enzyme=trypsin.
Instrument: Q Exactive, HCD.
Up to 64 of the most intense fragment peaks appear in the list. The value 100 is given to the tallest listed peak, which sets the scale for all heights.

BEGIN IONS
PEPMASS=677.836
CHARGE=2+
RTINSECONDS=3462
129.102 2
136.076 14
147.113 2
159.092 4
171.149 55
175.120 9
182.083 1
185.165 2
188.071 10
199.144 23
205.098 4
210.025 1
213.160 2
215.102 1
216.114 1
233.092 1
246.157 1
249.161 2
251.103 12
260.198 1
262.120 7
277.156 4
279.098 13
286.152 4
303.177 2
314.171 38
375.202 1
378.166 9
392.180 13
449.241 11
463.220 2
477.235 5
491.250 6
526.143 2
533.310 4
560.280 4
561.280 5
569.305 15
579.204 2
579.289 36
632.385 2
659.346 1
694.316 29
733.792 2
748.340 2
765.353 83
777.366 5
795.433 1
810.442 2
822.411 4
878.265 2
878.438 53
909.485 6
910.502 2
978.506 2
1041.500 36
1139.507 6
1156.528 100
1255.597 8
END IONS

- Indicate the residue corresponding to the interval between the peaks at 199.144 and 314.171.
  The step is 115.027; aspartate (D) has residue mass 115.027 and matches it.

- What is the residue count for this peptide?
  It has 11 residues.

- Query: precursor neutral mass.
  With 1.00728 as the proton mass, (m/z − 1.00728) × 2 = 1353.657 Da.

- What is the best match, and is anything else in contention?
  VVDYLADEFQR
Confidence in the match: 0.99
Could also be: n/a

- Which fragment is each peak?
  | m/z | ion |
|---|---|
| 1156.528 | y9 |
| 765.353 | y6 |
| 171.149 | a2 |
| 878.438 | y7 |
| 314.171 | b3 |
| 579.289 | y4 |
| 1041.500 | y8 |
| 694.316 | y5 |
| 199.144 | b2 |
| 136.076 | imm. Y |
| 279.098 | internal DY |
| 392.180 | internal DYL |
| 251.103 | internal DY-CO |
| 449.241 | a4 |
| 378.166 | internal VDY |
| 175.120 | y1 |
| 1255.597 | y10 |
| 1139.507 | y9-NH3 |
| 491.250 | internal VDYL |
| 561.280 | y4-H2O |
| 477.235 | b4 |
| 277.156 | internal YL |
| 286.152 | y2-NH3 |
| 463.220 | internal DYLA |
| 303.177 | y2 |
| 249.161 | internal YL-CO |
| 215.102 | internal VD |

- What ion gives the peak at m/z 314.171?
  m/z 314.171 is b3: the first 3 residues (VVD), charge 1+.

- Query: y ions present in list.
  y1, y2, y4, y5, y6, y7, y8, y9 and y10.

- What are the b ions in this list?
  b2, b3 and b4.

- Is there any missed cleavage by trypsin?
  It has none.